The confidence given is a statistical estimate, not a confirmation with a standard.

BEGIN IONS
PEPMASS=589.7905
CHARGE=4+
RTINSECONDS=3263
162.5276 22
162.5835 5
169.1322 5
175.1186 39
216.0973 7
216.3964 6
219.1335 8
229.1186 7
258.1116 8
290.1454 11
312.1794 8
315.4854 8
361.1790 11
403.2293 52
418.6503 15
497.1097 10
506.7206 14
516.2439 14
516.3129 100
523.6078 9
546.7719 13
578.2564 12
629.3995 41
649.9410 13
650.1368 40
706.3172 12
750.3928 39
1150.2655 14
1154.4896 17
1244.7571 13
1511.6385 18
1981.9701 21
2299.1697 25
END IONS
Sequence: KHEGETDSQAAQETSQLLIDR (90%)
Modifications: none | Calculated mass: 2355.1302 Da | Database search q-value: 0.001 | Neutral mass: 2355.133 Da | Order taken from the database: K1-Q9, A10-Q16
Assigned peaks: 175.1186 is y1 +R | 290.1454 is y2 +D | 403.2293 is y3 +I | 516.3129 is y4 +L | 629.3995 is y5 +L | 506.7206 is b9++ | 216.0973 is internal-SQ | 229.1186 is internal-ID

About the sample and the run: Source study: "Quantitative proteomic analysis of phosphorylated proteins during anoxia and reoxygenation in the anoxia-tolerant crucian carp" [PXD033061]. Derived from Carassius carassius. Sample details: material: brain; extract: phosphopeptides (TiO2 enrichment). The digestion used trypsin. Data were collected on Q Exactive.